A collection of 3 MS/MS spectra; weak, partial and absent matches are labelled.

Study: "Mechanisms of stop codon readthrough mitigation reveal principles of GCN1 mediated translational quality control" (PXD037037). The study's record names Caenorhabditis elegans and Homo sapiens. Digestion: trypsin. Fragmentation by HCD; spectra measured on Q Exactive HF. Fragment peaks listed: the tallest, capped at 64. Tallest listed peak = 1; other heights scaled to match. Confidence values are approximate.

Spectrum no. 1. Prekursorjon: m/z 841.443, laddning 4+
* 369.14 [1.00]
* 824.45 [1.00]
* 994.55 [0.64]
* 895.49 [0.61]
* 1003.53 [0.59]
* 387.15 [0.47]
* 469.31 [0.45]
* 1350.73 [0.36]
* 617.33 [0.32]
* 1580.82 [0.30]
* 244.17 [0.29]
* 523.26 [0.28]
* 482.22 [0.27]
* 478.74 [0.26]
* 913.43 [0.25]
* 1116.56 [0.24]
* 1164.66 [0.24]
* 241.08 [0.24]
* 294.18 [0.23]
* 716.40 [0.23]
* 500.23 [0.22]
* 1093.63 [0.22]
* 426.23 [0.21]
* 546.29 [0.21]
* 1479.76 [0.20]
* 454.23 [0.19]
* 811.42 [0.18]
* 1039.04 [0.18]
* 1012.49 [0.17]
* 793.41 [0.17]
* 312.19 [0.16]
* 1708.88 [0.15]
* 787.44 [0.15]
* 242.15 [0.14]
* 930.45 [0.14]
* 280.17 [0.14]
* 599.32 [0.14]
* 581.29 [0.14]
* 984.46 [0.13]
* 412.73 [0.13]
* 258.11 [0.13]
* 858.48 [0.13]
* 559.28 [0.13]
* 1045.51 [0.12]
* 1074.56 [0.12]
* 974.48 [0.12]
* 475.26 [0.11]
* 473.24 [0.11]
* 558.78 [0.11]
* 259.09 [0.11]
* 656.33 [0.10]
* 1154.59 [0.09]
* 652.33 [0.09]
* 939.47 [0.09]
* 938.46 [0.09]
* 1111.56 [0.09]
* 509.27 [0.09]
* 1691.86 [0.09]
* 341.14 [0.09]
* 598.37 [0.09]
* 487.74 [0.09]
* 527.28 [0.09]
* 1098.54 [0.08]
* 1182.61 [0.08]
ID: EEQIPLTYAAVAAPTVQTEGEAVVAPEEPKPK (0.99)
Calculated mass: 3361.7293 Da
From protein: Caveolin-1 (cav-1, Q94051)
Location: 10-41
Observed mass: 3361.743 Da
Specificity: one end was not made by the enzyme
Explained peaks: 241.08 b2-H2O, 242.15 internal QI, 244.17 y2, 258.11 internal EQ, 259.09 b2, 294.18 internal PLT-H2O, 312.19 internal PLT, 369.14 b3-H2O, 387.15 b3, 412.73 y7 2+, 426.23 internal PTVQ, 469.31 y4, 475.26 internal PLTY, 482.22 b4-H2O, 500.23 b4, 527.28 internal PTVQT, 546.29 internal PLTYA, 581.29 internal PEEPK, 598.37 y5, 617.33 internal PLTYAA, 656.33 internal PTVQTE, 793.41 b7-H2O, 811.42 b7, 824.45 y7, 895.49 y8, 974.48 b8, 994.55 y9, 1003.53 y19 2+, 1039.04 y20 2+, 1045.51 b9, 1074.56 y21 2+, 1093.63 y10, 1098.54 b10-H2O, 1116.56 b10, 1164.66 y11, 1350.73 y13, 1479.76 y14, 1580.82 y15, 1691.86 y16-NH3, 1708.88 y16

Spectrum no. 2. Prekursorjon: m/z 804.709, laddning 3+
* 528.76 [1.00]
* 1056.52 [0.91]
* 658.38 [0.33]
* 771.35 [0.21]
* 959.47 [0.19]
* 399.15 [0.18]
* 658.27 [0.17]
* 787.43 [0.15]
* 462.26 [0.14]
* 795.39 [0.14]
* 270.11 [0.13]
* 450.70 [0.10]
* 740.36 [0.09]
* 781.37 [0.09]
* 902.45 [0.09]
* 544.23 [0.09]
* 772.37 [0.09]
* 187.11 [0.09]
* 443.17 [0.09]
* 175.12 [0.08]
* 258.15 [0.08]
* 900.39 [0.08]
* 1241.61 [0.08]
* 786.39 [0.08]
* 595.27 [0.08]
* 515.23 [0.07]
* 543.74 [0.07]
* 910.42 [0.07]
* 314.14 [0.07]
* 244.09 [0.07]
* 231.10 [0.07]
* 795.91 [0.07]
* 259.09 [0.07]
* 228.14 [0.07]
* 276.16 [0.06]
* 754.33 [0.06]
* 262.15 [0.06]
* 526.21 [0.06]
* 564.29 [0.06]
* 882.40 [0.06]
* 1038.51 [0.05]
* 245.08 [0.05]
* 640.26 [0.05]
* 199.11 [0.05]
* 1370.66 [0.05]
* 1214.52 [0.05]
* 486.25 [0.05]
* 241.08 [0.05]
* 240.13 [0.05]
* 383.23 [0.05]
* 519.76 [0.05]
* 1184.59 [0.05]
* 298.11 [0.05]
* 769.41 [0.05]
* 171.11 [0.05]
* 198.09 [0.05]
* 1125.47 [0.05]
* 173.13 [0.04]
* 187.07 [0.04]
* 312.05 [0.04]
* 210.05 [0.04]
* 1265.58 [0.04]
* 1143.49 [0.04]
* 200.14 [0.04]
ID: AAPTDETNIEEGGAPGDEPVK(+58.01)EK (0.75)
Observed mass: 2411.105 Da
Explained peaks: 171.11 internal PT-CO, 187.07 internal EG, 199.11 internal PT, 200.14 internal NI-CO, 228.14 internal NI, 231.10 internal ET, 240.13 b3, 241.08 internal EE-H2O, 244.09 internal EGG, 245.08 internal DE, 258.15 y2-H2O, 259.09 internal EE, 270.11 internal PGD, 276.16 y2, 314.14 internal PTD, 383.23 internal PVK(+58.01), 462.26 y3, 519.76 y9-H2O 2+, 528.76 y9 2+, 544.23 internal PTDET, 564.29 y10 2+, 658.27 internal PTDETN, 658.38 y5, 769.41 y6-H2O, 787.43 y6, 902.45 y7, 959.47 y8, 1038.51 y9-H2O, 1056.52 y9, 1184.59 y11, 1241.61 y12, 1370.66 y13

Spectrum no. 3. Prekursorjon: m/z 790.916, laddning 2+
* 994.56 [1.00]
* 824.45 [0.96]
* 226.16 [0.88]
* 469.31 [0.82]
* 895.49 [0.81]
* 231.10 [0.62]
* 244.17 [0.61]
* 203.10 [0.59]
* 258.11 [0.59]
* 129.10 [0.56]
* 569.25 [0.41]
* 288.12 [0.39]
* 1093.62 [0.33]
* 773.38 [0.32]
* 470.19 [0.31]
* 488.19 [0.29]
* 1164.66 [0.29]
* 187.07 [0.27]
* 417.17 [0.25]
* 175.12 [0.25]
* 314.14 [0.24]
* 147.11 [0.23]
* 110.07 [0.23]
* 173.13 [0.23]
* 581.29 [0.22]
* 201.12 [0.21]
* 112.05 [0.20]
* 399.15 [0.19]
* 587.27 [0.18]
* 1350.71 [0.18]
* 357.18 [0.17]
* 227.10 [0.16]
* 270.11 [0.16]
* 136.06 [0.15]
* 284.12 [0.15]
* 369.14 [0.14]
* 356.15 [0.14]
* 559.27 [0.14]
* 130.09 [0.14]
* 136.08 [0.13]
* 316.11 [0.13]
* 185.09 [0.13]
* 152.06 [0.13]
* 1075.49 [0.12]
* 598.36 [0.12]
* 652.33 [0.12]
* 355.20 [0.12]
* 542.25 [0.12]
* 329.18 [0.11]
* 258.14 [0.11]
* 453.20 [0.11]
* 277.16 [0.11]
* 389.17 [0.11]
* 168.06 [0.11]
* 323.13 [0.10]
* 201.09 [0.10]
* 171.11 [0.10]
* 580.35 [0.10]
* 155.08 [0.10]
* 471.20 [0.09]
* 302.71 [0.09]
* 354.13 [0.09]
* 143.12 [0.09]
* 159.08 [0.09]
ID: TEGEAVVAPEEPKPK (0.99)
Calculated mass: 1579.8094 Da
From protein: Caveolin-1 (cav-1, Q94051)
Location: 27-41
Observed mass: 1579.817 Da
Specificity: one end was not made by the enzyme
Explained peaks: 129.10 y1-H2O, 130.09 y1-NH3, 143.12 internal AV-CO, 147.11 y1, 159.08 internal EG-CO, 171.11 internal AV, 187.07 internal EG, 201.09 internal EA, 203.10 a2, 226.16 y2-H2O, 227.10 internal PE, 231.10 b2, 244.17 y2, 258.11 internal GEA, 270.11 b3-H2O, 288.12 b3, 316.11 internal EGE, 355.20 internal EPK, 356.15 internal PEE, 357.18 internal GEAV, 389.17 a4, 399.15 b4-H2O, 417.17 b4, 453.20 internal PEEP, 469.31 y4, 470.19 b5-H2O, 488.19 b5, 559.27 a6, 569.25 b6-H2O, 580.35 y5-H2O, 581.29 internal PEEPK, 587.27 b6, 598.36 y5, 824.45 y7, 895.49 y8, 994.56 y9, 1093.62 y10, 1164.66 y11, 1350.71 y13